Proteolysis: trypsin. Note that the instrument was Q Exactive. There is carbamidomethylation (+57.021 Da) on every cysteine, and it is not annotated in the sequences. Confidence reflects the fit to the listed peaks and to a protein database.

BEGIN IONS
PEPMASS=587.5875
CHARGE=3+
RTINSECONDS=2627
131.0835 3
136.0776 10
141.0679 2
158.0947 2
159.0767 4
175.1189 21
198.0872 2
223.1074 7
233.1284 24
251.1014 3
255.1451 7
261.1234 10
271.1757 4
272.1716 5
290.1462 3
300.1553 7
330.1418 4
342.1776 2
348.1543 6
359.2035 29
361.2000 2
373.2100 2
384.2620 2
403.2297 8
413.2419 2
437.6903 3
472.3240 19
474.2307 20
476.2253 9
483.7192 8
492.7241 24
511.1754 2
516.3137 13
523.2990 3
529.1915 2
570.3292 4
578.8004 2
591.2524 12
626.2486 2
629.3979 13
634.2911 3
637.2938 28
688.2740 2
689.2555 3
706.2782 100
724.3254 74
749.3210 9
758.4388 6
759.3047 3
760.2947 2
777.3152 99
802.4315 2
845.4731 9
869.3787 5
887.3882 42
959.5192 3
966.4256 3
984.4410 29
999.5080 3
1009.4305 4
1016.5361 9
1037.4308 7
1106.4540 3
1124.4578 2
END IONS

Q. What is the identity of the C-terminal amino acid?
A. Arginine (R).

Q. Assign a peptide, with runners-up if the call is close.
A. RGFDDDAPYSYDSPR
Confidence: very high

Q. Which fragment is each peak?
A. 136.0776: imm(Y), 158.0947: y(1)-NH3, 175.1189: y(1), 223.1074: internal YS-CO, 233.1284: internal PY-CO, 251.1014: internal YS, 255.1451: y(2)-NH3, 261.1234: internal PY, 272.1716: y(2), 342.1776: y(3)-NH3, 348.1543: internal PYS, 359.2035: y(3), 361.2000: b(3), 437.6903: b(8) 2+, 474.2307: y(4), 476.2253: b(4), 483.7192: y(8)-H2O 2+, 492.7241: y(8) 2+, 529.1915: internal YSYD, 591.2524: b(5), 626.2486: internal PYSYD, 637.2938: y(5), 688.2740: b(6)-H2O, 689.2555: b(6)-NH3, 706.2782: b(6), 724.3254: y(6), 749.3210: a(7), 759.3047: b(7)-H2O, 760.2947: b(7)-NH3, 777.3152: b(7), 869.3787: y(7)-H2O, 887.3882: y(7), 966.4256: y(8)-H2O, 984.4410: y(8), 1009.4305: a(9), 1037.4308: b(9), 1106.4540: b(10)-H2O, 1124.4578: b(10)
Looks chimeric with: GTGNSEIILDR, charge 2, m/z 587.81; its peaks: 159.0767: b(2), 290.1462: y(2), 330.1418: b(4), 403.2297: y(3), 516.3137: y(4), 629.3979: y(5), 758.4388: y(6), 845.4731: y(7), 959.5192: y(8), 1016.5361: y(9)